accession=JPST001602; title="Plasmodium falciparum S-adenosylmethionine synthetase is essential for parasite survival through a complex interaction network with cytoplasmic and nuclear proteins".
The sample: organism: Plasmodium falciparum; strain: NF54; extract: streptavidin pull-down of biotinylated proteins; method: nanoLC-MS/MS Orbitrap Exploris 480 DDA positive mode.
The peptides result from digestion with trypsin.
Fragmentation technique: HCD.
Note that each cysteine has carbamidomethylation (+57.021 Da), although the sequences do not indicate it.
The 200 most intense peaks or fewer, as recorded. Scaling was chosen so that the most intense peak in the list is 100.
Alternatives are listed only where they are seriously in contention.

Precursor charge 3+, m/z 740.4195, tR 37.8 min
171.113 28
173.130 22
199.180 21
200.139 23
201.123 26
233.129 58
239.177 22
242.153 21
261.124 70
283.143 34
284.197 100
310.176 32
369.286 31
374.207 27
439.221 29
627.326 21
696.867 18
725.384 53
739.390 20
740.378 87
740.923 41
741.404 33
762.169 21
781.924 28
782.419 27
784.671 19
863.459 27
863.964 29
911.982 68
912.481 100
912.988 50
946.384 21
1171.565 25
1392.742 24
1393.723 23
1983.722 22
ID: LGILPYLGPDGKTQITIEYK - fairly confident, 90%
Modified residues: none
Chemical formula: C104H167N23O30
Calculated mass: 2218.2249 Da
Precursor error: +5.3 ppm
Matched intensity: 61%
Bond coverage: 9 of 19
Neutral mass: 2218.237 Da
Matched peaks:
* 310.18 = y2
* 439.22 = y3
* 1392.74 = y12
* 696.87 = y12²⁺
* 725.38 = y13²⁺
* 781.92 = y14²⁺
* 863.46 = y15²⁺
* 911.98 = y16²⁺
* 171.11 = b2
* 284.20 = b3
* 233.13 = internal PY-CO
* 242.15 = internal QI
* 261.12 = internal PY
* 374.21 = internal LPY
* 782.42 = y14²⁺ M+1
* 863.96 = y15²⁺ M+1
* 912.48 = y16²⁺ M+1
* 912.99 = y16²⁺ M+2